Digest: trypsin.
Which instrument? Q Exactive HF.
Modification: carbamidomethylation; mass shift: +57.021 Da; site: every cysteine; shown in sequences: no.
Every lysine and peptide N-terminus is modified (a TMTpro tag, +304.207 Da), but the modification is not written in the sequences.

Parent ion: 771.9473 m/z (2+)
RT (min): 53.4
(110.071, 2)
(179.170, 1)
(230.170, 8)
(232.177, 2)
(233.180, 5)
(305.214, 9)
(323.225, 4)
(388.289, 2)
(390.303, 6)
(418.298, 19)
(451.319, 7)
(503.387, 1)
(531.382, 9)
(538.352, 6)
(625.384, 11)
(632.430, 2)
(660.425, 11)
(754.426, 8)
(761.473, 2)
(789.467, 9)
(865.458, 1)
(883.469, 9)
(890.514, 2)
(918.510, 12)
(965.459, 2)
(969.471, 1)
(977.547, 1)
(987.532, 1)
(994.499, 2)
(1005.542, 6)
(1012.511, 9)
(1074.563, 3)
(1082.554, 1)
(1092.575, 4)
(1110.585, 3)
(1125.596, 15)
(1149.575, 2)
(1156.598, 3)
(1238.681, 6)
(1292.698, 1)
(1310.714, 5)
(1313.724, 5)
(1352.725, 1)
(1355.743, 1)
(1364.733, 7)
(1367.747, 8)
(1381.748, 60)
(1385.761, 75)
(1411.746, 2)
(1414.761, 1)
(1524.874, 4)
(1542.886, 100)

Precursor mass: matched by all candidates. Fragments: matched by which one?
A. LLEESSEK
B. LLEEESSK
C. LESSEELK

Option: B; peptide: LLEEESSK. Matched ions (b and y): 10 for A, 14 for B and 4 for C.

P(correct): 0.99
Fragment assignments: 305.214 = tag ion; 390.303 = a1+; 418.298 = b1+; 451.319 = y1+; 503.387 = a2+; 531.382 = b2+; 538.352 = y2+; 625.384 = y3+; 632.430 = a3+; 660.425 = b3+; 754.426 = y4+; 761.473 = a4+; 789.467 = b4+; 865.458 = y5-H2O+; 883.469 = y5+; 890.514 = a5+; 918.510 = b5+; 977.547 = a6+; 987.532 = b6-H2O+; 994.499 = y6-H2O+; 1005.542 = b6+; 1012.511 = y6+; 1074.563 = b7-H2O+; 1092.575 = b7+; 1125.596 = y7+; 1542.886 = p+